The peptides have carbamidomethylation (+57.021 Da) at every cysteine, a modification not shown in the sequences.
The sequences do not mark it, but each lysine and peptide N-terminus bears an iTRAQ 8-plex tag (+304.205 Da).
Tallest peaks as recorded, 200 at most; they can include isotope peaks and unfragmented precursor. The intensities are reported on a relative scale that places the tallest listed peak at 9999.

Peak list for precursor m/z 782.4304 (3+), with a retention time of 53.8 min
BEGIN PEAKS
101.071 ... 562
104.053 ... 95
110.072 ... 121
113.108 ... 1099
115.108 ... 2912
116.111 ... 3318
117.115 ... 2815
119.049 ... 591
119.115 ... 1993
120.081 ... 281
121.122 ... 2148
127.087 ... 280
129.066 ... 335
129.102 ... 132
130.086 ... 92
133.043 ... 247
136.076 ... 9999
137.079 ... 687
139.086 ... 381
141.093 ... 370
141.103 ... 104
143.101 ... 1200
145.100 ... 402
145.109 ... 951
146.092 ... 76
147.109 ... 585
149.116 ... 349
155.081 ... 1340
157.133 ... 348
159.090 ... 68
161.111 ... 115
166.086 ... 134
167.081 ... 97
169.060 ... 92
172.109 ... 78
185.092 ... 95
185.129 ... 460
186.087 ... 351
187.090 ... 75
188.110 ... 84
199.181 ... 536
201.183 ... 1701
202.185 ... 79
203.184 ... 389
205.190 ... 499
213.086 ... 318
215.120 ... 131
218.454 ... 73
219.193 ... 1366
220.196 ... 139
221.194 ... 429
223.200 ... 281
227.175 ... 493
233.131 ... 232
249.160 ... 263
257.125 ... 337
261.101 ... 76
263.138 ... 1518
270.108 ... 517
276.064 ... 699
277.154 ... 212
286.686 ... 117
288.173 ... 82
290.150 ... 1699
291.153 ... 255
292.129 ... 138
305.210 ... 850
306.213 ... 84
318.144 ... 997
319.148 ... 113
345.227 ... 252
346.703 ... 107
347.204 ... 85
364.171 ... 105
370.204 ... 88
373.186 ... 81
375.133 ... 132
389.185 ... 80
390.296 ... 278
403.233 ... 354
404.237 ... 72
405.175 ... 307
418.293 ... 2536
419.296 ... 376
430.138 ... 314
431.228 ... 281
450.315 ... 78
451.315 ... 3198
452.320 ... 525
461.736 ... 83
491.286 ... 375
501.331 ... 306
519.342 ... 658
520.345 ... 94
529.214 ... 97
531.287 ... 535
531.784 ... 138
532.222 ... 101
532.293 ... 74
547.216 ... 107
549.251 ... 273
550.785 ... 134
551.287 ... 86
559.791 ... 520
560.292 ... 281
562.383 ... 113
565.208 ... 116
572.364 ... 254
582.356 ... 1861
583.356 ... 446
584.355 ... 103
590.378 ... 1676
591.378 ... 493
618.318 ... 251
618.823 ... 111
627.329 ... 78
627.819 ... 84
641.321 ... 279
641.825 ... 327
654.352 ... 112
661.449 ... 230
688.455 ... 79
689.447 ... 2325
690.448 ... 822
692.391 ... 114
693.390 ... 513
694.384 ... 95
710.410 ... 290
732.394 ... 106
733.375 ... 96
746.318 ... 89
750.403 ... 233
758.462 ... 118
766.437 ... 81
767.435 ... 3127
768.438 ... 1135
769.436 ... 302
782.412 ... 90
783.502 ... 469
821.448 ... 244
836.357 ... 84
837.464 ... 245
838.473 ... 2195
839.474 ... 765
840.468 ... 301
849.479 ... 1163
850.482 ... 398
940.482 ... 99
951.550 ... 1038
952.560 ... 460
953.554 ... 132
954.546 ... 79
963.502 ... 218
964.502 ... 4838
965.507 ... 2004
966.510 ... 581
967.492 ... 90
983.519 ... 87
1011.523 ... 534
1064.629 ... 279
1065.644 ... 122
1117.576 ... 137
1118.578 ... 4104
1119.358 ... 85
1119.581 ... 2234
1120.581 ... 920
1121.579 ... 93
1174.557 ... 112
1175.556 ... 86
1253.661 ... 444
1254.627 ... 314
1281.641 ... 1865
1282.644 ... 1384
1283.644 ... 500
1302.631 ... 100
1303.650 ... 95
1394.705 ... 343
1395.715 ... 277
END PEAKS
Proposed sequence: ITAVCDPGYILAGQMK
Reliability: 0.99
Elemental formula: C90[13C]14H173N25[15N]2O29S2
Theoretical neutral mass: 2344.2744 Da
Share of listed intensity explained: 76%
Bond coverage: 14 of 15
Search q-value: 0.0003
Protein: Putative regulator of complement activation group 2 gene 1 (RCA2.1, A0A3Q9VGD5)
Taxon: Ctenopharyngodon idella
Order not fixed by the main ion series: P7-G8
Marked peaks:
- imm Q, 101.071
- imm M, 104.053
- tag reporter, 113.108
- tag reporter, 115.108
- tag reporter, 116.111
- tag reporter, 117.115
- tag reporter, 119.115
- tag reporter, 121.122
- internal PG-CO, 127.087
- internal AG, 129.066
- imm C(cam), 133.043
- imm Y, 136.076
- imm Y iso1, 137.079
- internal PG, 155.081
- internal LA-CO, 157.133
- internal DP-CO, 185.092
- internal LA, 185.129
- internal GQ, 186.087
- internal GQ iso1, 187.090
- internal IL-CO, 199.181
- internal DP, 213.086
- internal IL, 227.175
- internal YI-CO, 249.160
- internal AGQ, 257.125
- internal DPG, 270.108
- internal CD, 276.064
- internal YI, 277.154
- cleaved tag, 305.210
- cleaved tag iso1, 306.213
- internal PGY, 318.144
- internal PGY iso1, 319.148
- internal LAGQ, 370.204
- internal VCD, 375.133
- a1+, 390.296
- b1+, 418.293
- b1+ iso1, 419.296
- internal CDPG, 430.138
- internal PGYI, 431.228
- y1+, 451.315
- y1+ iso1, 452.320
- b2-H2O+, 501.331
- b2+, 519.342
- b2+ iso1, 520.345
- a3+, 562.383
- b3-H2O+, 572.364
- y2+, 582.356
- y2+ iso1, 583.356
- y2+ iso2, 584.355
- b3+, 590.378
- b3+ iso1, 591.378
- a4+, 661.449
- b4+, 689.447
- b4+ iso1, 690.448
- y3-NH3+, 693.390
- y3+, 710.410
- y4-NH3+, 750.403
- y4+, 767.435
- y4+ iso1, 768.438
- y4+ iso2, 769.436
- y5-NH3+, 821.448
- y5+, 838.473
- y5+ iso1, 839.474
- b5+, 849.479
- b5+ iso1, 850.482
- y6+, 951.550
- y6+ iso1, 952.560
- b6+, 964.502
- b6+ iso1, 965.507
- b6+ iso2, 966.510
- y7+, 1064.629
- b8+, 1118.578
- b8+ iso1, 1119.581
- b8+ iso2, 1120.581
- b8+ iso3, 1121.579
- b9+, 1281.641
- b9+ iso1, 1282.644
- b9+ iso2, 1283.644
- b10+, 1394.705
- b10+ iso1, 1395.715

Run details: Proteolysis: trypsin. Data acquired on Q Exactive.